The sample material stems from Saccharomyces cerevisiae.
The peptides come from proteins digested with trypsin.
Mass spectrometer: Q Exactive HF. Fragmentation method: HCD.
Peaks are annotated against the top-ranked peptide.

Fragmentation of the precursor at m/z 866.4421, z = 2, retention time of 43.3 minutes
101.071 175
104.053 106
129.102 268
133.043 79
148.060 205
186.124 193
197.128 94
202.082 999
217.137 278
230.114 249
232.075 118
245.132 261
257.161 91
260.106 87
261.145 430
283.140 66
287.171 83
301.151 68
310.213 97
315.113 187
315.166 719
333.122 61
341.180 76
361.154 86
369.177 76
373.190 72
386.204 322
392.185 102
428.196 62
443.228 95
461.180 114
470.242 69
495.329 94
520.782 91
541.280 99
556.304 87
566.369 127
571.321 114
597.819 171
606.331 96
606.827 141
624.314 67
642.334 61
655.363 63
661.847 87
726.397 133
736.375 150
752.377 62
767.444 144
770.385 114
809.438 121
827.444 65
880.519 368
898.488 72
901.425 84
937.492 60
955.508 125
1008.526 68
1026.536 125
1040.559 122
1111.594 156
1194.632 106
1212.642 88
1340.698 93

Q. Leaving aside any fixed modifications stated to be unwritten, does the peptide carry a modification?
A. Yes. Modification entry: carbamidomethylation on C10.

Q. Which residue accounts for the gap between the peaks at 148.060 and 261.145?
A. With a residue mass of 113.084, leucine or isoleucine (L/I) matches the gap of 113.085.

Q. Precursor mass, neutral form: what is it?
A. The value is 1730.870 Da, the product of (m/z − 1.00728) and 2.

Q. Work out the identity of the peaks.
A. y1 +E at 148.060, y2 +L at 261.145, y3 +M at 392.185, b2 +SN at 202.082, b3 +L at 315.166, b4 +A at 386.204, b5 +G at 443.228, b6 +K at 571.321, b8 +PV at 767.444, b9 +I at 880.519, b10 +C[+57.0215] at 1040.559, b10++ at 520.782, b11 +A at 1111.594, b11++ at 556.304, b12 +T at 1212.642, b12++ at 606.827, b13 +Q at 1340.698, b14++ +M at 736.375, b4-NH3 at 369.177, b12-H2O at 1194.632, b12-H2O++ at 597.819, b13-H2O++ at 661.847, a3 at 287.171, internal GK at 186.124, internal PV at 197.128, internal ML-CO at 217.137, internal TQ at 230.114, internal C[+57.0215]A at 232.075, internal ML at 245.132, internal AGK at 257.161, internal QM at 260.106, internal ATQ-H2O at 283.140, internal ATQ at 301.151, internal PVI at 310.213, internal C[+57.0215]AT-H2O at 315.113, internal C[+57.0215]AT at 333.122, internal TQM at 361.154, internal VIC[+57.0215] at 373.190, internal C[+57.0215]ATQ at 461.180, internal PVIC[+57.0215] at 470.242, internal PVIC[+57.0215]A at 541.280, immonium Q at 101.071, immonium M at 104.053, immonium C(cam) at 133.043

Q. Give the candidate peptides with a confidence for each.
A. SNLAGKPVIC[+57.0215]ATQMLE
Certainty: almost certain